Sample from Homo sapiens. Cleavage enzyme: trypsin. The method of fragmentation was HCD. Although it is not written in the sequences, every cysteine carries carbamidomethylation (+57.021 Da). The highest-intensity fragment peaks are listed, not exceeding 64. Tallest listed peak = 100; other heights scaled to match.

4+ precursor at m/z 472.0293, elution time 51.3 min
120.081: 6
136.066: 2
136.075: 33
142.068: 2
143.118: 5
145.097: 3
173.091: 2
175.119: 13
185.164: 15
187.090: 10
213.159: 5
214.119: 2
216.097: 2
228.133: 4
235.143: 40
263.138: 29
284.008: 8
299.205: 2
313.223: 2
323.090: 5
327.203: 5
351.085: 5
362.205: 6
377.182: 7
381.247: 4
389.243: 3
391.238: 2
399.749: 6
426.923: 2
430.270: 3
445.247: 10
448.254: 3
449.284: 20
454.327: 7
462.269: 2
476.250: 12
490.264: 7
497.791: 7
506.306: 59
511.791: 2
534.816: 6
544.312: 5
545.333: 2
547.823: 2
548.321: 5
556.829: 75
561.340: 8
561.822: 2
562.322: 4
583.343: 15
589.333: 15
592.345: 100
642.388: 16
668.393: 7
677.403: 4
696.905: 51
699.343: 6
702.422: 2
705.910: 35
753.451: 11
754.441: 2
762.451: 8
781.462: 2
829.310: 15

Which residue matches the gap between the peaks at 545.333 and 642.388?
Delta = 97.055; match: proline (P) (residue mass 97.053).

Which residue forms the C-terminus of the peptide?
The residue is arginine (R).

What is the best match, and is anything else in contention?
VYVIGGIATNVRPGVTIR (confidence 0.99)

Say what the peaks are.
imm Y 136.075; internal-AT-CO 145.097; internal-AT 173.091; y1 175.119; internal-VI-CO 185.164; internal-VI 213.159; internal-NV 214.119; internal-TN 216.097; internal-IGG 228.133; a2 235.143; b2 263.138; internal-VIGG 327.203; b3 362.205; y7-NH3²⁺ 391.238; y7²⁺ 399.749; y8²⁺ 449.284; y9-NH3²⁺ 497.791; y9²⁺ 506.306; y5 545.333; y10-H2O²⁺ 547.823; y10-NH3²⁺ 548.321; y10²⁺ 556.829; a6 561.340; y11-H2O²⁺ 583.343; b6 589.333; y11²⁺ 592.345; y6 642.388; y13-H2O²⁺ 668.393; y13²⁺ 677.403; y14-H2O²⁺ 696.905; b7 702.422; y14²⁺ 705.910; y15-H2O²⁺ 753.451; y15²⁺ 762.451; y7-NH3 781.462

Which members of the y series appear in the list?
y1, y5, y6, y7, y8, y9, y10, y11, y13, y14 and y15.

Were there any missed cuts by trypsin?
Missed sites: 0.

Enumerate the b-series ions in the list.
b2, b3, b6 and b7.